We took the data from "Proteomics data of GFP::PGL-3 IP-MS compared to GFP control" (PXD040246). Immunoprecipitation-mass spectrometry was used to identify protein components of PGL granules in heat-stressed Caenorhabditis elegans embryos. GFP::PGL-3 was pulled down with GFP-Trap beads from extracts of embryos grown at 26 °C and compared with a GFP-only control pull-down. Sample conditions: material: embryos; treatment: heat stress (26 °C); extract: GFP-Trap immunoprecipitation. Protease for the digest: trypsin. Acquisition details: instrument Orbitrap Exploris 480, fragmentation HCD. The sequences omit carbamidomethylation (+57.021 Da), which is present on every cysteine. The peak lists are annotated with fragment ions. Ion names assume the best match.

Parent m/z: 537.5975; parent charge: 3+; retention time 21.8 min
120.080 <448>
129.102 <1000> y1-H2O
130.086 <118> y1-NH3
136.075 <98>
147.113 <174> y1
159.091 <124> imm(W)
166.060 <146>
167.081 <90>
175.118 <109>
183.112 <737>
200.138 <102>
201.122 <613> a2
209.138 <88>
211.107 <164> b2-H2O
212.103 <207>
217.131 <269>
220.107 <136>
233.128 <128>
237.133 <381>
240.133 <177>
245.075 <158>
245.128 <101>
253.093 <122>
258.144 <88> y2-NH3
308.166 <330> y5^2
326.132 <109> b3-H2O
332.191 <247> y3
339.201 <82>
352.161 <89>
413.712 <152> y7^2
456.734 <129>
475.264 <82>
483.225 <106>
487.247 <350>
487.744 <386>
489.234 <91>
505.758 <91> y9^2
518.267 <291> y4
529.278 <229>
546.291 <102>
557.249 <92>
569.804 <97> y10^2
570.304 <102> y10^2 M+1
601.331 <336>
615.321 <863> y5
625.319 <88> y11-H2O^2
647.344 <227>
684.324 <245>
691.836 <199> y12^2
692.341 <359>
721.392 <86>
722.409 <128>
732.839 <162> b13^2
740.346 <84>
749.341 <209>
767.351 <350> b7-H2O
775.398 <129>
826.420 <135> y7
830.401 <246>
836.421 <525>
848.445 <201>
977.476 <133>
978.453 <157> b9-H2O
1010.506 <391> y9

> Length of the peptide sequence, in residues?
Residues: 14.

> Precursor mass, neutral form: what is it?
The m/z less the proton mass (1.00728), all multiplied by 3, is 1609.771 Da.

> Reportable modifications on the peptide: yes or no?
No reportable modification.

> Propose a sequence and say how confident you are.
  EVDEKPSPNPWGQK | 99%

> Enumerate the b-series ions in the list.
b13.

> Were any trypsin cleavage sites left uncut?
The peptide contains none.

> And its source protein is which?
Actin-related protein 2/3 complex subunit (arx-3, A0A3P6PCS5), residues 181 to 194.